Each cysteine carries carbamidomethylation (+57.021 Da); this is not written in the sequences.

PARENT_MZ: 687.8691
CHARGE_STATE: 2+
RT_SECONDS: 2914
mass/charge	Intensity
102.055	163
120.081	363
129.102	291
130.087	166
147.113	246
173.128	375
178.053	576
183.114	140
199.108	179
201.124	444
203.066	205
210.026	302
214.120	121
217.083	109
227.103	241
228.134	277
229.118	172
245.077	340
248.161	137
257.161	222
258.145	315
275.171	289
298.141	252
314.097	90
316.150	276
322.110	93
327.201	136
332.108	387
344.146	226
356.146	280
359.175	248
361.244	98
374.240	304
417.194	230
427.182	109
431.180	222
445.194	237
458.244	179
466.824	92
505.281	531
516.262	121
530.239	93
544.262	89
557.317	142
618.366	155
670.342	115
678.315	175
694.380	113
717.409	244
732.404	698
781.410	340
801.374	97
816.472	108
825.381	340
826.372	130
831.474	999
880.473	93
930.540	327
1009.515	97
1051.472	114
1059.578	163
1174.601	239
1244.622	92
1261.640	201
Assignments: 147.113 = y_1, 275.171 = y_2, 374.240 = y_3, 505.281 = y_4, 618.366 = y_5, 732.404 = y_6, 831.474 = y_7, 930.540 = y_8, 1059.578 = y_9, 1174.601 = y_10, 1261.640 = y_11, 201.124 = b_2, 316.150 = b_3, 445.194 = b_4, 544.262 = b_5, 129.102 = y_1-H2O, 130.087 = y_1-NH3, 257.161 = y_2-H2O, 258.145 = y_2-NH3, 1244.622 = y_11-NH3, 183.114 = b_2-H2O, 298.141 = b_3-H2O, 427.182 = b_4-H2O, 173.128 = a_2, 417.194 = a_4, 516.262 = a_5, 203.066 = int. SD, 214.120 = int. VN, 217.083 = int. DE-CO, 228.134 = int. NI, 229.118 = int. EV, 245.077 = int. DE, 314.097 = int. SDE-H2O, 327.201 = int. VNI, 332.108 = int. SDE, 344.146 = int. DEV, 359.175 = int. NIM, 431.180 = int. SDEV, 458.244 = int. VNIM, 102.055 = imm E
Plausible peptides:
- LSDEVVNIMVQK | very strong, 99%
Calculated monoisotopic mass: 1373.7225 Da
Precursor error: +0.9 ppm
Explained intensity: 69%
Observed mass: 1373.724 Da
Residues whose order the peaks leave open: none
Probably mixed in: GEDKTFFPEEVSSM[+15.9949]VLTK (3+, m/z 687.33): 248.161 = y_2, 361.244 = y_3, 694.380 = y_6, 781.410 = y_7, 825.381 = b_7, 1051.472 = b_9

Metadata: Protein digestion was performed with trypsin. Instrument and fragmentation method: Q Exactive, HCD.